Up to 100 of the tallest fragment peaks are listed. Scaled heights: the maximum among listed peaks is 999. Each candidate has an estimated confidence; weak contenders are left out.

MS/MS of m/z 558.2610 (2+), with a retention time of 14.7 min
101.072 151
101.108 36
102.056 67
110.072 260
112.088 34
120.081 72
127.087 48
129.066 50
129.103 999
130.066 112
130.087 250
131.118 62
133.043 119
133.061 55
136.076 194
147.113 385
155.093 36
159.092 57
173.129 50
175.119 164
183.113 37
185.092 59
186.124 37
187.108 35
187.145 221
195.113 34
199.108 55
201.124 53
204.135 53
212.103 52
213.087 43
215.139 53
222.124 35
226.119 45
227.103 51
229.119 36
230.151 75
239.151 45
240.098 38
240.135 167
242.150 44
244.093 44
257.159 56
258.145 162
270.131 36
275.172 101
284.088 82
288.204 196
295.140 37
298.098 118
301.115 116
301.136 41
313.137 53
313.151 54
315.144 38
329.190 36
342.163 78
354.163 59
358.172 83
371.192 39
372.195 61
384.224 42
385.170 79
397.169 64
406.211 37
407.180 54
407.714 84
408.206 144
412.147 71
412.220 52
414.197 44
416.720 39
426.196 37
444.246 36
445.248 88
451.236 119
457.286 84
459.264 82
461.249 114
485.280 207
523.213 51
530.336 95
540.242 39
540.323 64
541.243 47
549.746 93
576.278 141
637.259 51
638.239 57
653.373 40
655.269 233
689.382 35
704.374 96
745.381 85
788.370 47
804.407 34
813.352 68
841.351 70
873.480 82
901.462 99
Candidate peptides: {"(pyro)-QGDQKDWQK": "99%"}
PTMs: cyclisation to pyroglutamate on the N-terminus; Molecular formula: C48H70N14O17; Theoretical neutral mass: 1114.5043 Da; Mass error: +2.8 ppm; Explained intensity: 42%; Bond coverage: 6 of 8; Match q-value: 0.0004; Observed mass: 1114.507 Da; Stretches of unproven order: Q1-D3
Annotation: 101.07 -> immonium Q, 101.11 -> immonium K, 129.10 -> y1-18, 130.09 -> y1-17, 147.11 -> y1, 159.09 -> immonium W, 257.16 -> y2-18, 258.15 -> y2-17, 275.17 -> y2, 284.09 -> b3, 301.12 -> int. GDQ, 407.71 -> y6-18(2+), 408.21 -> y6-17(2+), 412.15 -> b4, 416.72 -> y6(2+), 461.25 -> y3, 523.21 -> b5-17, 540.24 -> b5, 549.75 -> precursor-17(2+), 576.28 -> y4, 637.26 -> b6-18, 638.24 -> b6-17, 655.27 -> b6, 704.37 -> y5, 813.35 -> a7, 841.35 -> b7

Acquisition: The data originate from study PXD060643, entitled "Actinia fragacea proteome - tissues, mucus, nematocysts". Material from Actinia fragacea was analysed. Conditions of this sample: extract: SDT buffer protein extract, trypsin digest. Digestion: trypsin. The instrument was Q Exactive HF, and the fragmentation method was HCD.